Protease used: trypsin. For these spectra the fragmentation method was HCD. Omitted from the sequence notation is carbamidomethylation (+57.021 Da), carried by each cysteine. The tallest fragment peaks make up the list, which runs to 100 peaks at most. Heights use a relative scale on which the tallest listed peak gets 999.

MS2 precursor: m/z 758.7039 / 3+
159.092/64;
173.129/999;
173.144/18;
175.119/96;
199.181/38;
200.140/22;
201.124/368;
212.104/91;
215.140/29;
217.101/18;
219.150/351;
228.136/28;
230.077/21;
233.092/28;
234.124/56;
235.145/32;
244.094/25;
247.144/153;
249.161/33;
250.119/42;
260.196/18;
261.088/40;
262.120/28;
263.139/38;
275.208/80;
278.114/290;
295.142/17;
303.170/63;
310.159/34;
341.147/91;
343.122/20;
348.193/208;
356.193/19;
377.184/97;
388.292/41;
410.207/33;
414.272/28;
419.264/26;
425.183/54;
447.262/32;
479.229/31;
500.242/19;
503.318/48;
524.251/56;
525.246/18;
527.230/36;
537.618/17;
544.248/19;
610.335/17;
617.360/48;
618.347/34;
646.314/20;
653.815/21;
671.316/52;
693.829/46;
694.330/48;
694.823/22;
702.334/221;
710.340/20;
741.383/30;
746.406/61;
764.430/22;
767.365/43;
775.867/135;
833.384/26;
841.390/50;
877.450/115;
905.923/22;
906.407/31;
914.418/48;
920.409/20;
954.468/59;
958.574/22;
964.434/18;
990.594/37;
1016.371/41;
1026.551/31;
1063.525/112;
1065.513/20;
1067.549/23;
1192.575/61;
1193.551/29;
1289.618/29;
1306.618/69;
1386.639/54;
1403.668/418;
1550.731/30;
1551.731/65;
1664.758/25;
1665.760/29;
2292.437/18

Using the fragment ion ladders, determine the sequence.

Precursor m/z 758.7039, charge 3+, neutral mass 2273.090 Da.

y ions, from the C-terminus, starting at water plus a proton (19.018):
y2 275.208: +256.190 = possibly K + K
y3 388.292: +113.084 = L/I
y4 503.318: +115.026 = D
y5 617.360: +114.042 = N
y6 746.406: +129.046 = E
y7 877.450: +131.044 = M
y8 1063.525: +186.075 = W
y9 1192.575: +129.050 = E
y10 1306.618: +114.043 = N
y11 1403.668: +97.050 = P
y12 1550.731: +147.063 = F
y13 1664.758: +114.027 = N
Mass difference, last y ion to MH+: 609.34 = a stretch of undetermined residues

b ladder as read from the N-terminus, with a proton (1.007) as the base:
b2 201.124: +200.117 = a gap that fits L/I + S, or T + V (order open)
b3 348.193: +147.069 = F
b4 447.262: +99.069 = V
b5 610.335: +163.073 = Y

Together the steps give [gap 200.117]FVYNFPNEWMENDL[gap 256.190], with each open stretch written as its mass. Leu and Ile weigh the same, so both are written L.

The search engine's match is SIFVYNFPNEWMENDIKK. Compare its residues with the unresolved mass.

200.117 Da is SI, whose residues add up to 200.116.
256.190 Da is KK, whose residues add up to 256.190.
Calculated mass 2273.083 Da; observed 2273.090 Da.

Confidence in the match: 99%
Annotated peaks: immonium W 159.092, a2+ 173.129, b2+ 201.124, int PN 212.104, int FV-CO 219.150, int ND 230.077, int NF-CO 234.124, int VY-CO 235.145, int NE 244.094, int FV 247.144, int YN-CO 250.119, int ME 261.088, int NF 262.120, int VY 263.139, y2+ 275.208, int YN 278.114, int PNE 341.147, b3+ 348.193, int VYN 377.184, y3+ 388.292, int FVY 410.207, a4+ 419.264, int YNF 425.183, b4+ 447.262, y4+ 503.318, int FVYN 524.251, b5+ 610.335, y5+ 617.360, y10++ 653.815, y11-NH3++ 693.829, y11-NH3++ iso1 694.330, y11++ 702.334, y6+ 746.406, y12-NH3++ 767.365, y12++ 775.867, y7+ 877.450, y14-NH3++ 905.923, y14++ 914.418, y8+ 1063.525, b9-NH3+ 1065.513, y9+ 1192.575, b10-H2O+ 1193.551, y10+ 1306.618, y11-NH3+ 1386.639, y11+ 1403.668, y12+ 1550.731, y13+ 1664.758, y13+ iso1 1665.760